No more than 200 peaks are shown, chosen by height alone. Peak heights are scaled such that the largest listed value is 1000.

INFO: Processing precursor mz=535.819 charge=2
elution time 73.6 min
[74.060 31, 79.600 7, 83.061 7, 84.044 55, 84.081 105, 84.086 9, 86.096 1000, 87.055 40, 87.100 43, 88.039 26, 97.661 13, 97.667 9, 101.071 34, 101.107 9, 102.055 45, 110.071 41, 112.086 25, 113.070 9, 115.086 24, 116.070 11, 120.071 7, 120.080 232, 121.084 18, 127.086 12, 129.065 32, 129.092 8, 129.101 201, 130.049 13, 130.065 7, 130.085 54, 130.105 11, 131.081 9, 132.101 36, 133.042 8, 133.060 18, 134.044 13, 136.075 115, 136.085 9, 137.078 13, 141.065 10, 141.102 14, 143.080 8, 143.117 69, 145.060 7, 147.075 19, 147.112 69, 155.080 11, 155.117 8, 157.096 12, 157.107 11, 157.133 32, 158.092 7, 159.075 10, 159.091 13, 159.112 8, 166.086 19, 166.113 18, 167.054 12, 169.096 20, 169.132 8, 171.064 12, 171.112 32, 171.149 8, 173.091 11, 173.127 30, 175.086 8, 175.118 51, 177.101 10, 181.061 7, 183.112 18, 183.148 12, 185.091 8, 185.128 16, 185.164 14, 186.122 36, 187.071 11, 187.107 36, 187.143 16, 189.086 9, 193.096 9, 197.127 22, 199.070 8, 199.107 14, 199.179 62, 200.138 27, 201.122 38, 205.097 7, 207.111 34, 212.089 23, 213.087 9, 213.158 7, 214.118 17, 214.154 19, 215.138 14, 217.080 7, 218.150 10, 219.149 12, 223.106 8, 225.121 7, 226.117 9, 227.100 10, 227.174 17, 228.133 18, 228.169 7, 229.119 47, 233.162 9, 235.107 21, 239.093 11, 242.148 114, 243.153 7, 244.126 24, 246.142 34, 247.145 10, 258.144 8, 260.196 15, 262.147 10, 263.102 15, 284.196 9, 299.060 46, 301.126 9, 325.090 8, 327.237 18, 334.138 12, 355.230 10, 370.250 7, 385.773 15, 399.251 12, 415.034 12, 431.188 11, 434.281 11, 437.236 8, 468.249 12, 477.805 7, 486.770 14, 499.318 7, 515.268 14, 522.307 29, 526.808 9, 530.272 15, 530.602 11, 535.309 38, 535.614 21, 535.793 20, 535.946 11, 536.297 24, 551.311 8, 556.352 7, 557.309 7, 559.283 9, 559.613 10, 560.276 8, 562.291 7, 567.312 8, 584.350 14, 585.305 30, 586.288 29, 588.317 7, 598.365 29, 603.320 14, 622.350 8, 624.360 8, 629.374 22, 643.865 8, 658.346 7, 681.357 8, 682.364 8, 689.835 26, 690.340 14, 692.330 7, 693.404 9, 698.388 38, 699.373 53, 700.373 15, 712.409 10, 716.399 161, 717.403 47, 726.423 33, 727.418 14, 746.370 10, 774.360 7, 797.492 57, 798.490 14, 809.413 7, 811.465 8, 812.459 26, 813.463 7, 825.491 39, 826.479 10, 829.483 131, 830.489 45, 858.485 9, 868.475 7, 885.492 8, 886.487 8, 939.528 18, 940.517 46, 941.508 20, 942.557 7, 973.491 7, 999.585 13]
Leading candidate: AGIISRQVNL (confidence 99%)
Modifications: none | Monoisotopic mass: 1069.6244 Da | Matched intensity: 49% | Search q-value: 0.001 | Precursor neutral mass: 1069.623 Da
Explained peaks:
84.04 → imm. Q-17
86.10 → imm. L/I
87.06 → imm. N
87.10 → imm. L/I M+1
101.07 → a2
112.09 → imm. R-17
129.07 → b2
132.10 → y1
143.12 → internal GI-28
171.11 → internal GI
173.13 → internal IS-28
183.11 → internal IS-18
186.12 → internal VN-28
199.18 → internal II-28
201.12 → internal IS
214.12 → internal VN
214.15 → a3
227.17 → internal II
228.13 → y2-18
229.12 → y2-17
242.15 → b3
243.15 → b3 M+1
246.14 → y2
247.15 → y2 M+1
284.20 → internal GII
327.24 → a4
355.23 → b4
526.81 → precursor-18^2
598.37 → b6
629.37 → y5
698.39 → y6-18
699.37 → y6-17
700.37 → y6-17 M+1
716.40 → y6
717.40 → y6 M+1
726.42 → b7
797.49 → a8
798.49 → a8 M+1
811.47 → y7-18
812.46 → y7-17
813.46 → y7-17 M+1
825.49 → b8
829.48 → y7
830.49 → y7 M+1
939.53 → b9
942.56 → y8
999.59 → y9

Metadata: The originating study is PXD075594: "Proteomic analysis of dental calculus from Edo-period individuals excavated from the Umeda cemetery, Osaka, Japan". Experimental condition: organism: Homo sapiens; material: dental calculus (archaeological). Proteins were cut into peptides with trypsin. Acquisition details: instrument Q Exactive Plus, fragmentation HCD.